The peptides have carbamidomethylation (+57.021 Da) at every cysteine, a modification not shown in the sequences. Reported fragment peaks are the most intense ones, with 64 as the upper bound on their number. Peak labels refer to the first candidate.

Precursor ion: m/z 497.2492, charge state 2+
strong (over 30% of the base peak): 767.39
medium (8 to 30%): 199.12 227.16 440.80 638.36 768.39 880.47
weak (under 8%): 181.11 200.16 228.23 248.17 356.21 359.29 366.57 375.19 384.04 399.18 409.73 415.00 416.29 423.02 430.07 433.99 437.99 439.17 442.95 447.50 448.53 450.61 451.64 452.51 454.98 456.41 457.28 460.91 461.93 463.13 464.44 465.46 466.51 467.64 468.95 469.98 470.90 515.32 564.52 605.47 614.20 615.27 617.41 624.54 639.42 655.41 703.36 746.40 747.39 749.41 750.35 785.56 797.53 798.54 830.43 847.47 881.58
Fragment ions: 248.17 y2, 638.36 y5, 767.39 y6, 880.47 y7, 440.80 y7++, 227.16 b2, 746.40 b6, 847.47 b7, 749.41 y6-H2O, 199.12 a2, 639.42 y5 M+1, 747.39 b6 M+1, 768.39 y6 M+1, 881.58 y7 M+1
Candidate sequences:
* IIEM(+15.99)NETK: near certain, 99%
Molecular formula: C41H72N10O16S | Mass error: -1.0 ppm | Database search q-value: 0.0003 | Protein: Transcription termination/antitermination protein NusG (nusG, Q5ZZQ0) | Protein positions: 154-161 | Protein's organism: Mesomycoplasma hyopneumoniae | Precursor neutral mass: 992.484 Da | Residues the ladder does not order: M4-E6

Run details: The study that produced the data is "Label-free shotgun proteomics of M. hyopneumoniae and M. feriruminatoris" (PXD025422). Species in the dataset: Mesomycoplasma hyopneumoniae 232 and Mycoplasma feriruminatoris. The sample: strain: 232; material: cells; medium: Hayflick medium without glucose with 0.5% sodium pyruvate; time: 48 h growth. Protease used: trypsin. Spectra were recorded on LTQ Orbitrap Velos using CID fragmentation. MS2 resolution: low (0.5 m/z tolerance).